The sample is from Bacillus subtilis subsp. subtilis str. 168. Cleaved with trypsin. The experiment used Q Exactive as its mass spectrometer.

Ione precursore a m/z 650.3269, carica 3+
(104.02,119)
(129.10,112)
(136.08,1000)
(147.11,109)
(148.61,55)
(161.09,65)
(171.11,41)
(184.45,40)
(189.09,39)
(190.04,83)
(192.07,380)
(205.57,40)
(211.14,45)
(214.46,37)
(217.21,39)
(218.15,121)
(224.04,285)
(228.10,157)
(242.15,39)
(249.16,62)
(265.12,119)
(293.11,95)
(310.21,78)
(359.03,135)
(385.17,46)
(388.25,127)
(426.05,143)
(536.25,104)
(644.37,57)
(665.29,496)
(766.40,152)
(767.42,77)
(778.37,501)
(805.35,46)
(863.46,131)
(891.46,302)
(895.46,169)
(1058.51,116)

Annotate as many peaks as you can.
ion	m/z
y1	147.11
y2	218.15
y4	388.25
y7	766.40
y8	895.46
y9	1058.51
b4	536.25
b5	665.29
b6	778.37
b7	891.46
y1-18	129.10
a7	863.46
internal-GI	171.11
internal-GIA	242.15
internal-TY	265.12
internal-YE	293.11
Y immonium	136.08

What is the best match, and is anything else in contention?
RTYDEILYETYNGIAK
Est. probability: 99%

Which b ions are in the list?
b4, b5, b6 and b7.